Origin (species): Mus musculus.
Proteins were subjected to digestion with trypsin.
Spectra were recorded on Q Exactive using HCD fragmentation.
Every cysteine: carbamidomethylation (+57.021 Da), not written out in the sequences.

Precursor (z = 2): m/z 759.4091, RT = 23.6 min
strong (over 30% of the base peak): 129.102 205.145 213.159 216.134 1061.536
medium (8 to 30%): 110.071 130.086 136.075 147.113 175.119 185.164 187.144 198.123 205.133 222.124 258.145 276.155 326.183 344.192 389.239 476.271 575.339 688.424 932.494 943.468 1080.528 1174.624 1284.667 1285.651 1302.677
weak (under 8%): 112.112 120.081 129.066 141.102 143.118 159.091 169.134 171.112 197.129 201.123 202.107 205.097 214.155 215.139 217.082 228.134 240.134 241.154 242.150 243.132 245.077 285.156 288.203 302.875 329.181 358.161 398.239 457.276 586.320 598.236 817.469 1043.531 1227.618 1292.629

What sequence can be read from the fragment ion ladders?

The 2+ precursor ion, m/z 759.4091, has neutral mass 1516.804 Da.

y series, read from the C-terminus, starting from water plus a proton (19.018):
y1 147.113: +128.095 = K
y2 276.155: +129.042 = a mass that would fit E
y3 389.239: +113.084 = L/I
y4 476.271: +87.032 = S
y5 575.339: +99.068 = V
y6 688.424: +113.085 = L/I
y7 817.469: +129.045 = E
y8 932.494: +115.025 = D
y9 1061.536: +129.042 = E
y10 1174.624: +113.088 = L/I
y11 1302.677: +128.053 = Q
From the last y ion up to MH+: 215.13 = a mass that would fit K + S

In the b series, reading runs from the N-terminus and begins at a proton (1.007):
b2 216.134: +215.127 = a mass that would fit K + S
b3 344.192: +128.058 = Q
b4 457.276: +113.084 = L/I
b5 586.320: +129.044 = E
b(n) 943.468: +357.148 = an open gap

What the steps support is [215.127]QLEDELVSL[129.042]K; they leave the rest open. L stands for leucine or isoleucine, which have the same mass.

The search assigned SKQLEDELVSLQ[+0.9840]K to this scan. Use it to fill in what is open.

The gap of 215.127 is SK, calculated 215.127.
The gap of 129.042 is Q[+0.9840], calculated 129.043.
The peptide's calculated mass is 1516.798 Da.

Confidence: high, 99%
Fragment matches: 147.113 is y1 | 276.155 is y2 | 389.239 is y3 | 476.271 is y4 | 575.339 is y5 | 688.424 is y6 | 817.469 is y7 | 932.494 is y8 | 1061.536 is y9 | 1174.624 is y10 | 1302.677 is y11 | 216.134 is b2 | 344.192 is b3 | 457.276 is b4 | 586.320 is b5 | 943.468 is b8 | 129.102 is y1-18 | 130.086 is y1-17 | 258.145 is y2-18 | 1043.531 is y9-18 | 1284.667 is y11-18 | 1285.651 is y11-17 | 198.123 is b2-18 | 326.183 is b3-18 | 185.164 is LV-28 internal | 201.123 is SL internal | 213.159 is LV internal | 214.155 is QL-28 internal | 215.139 is LE-28 internal | 217.082 is ED-28 internal | 242.150 is QL internal | 243.132 is LE internal | 245.077 is ED internal | 358.161 is LED internal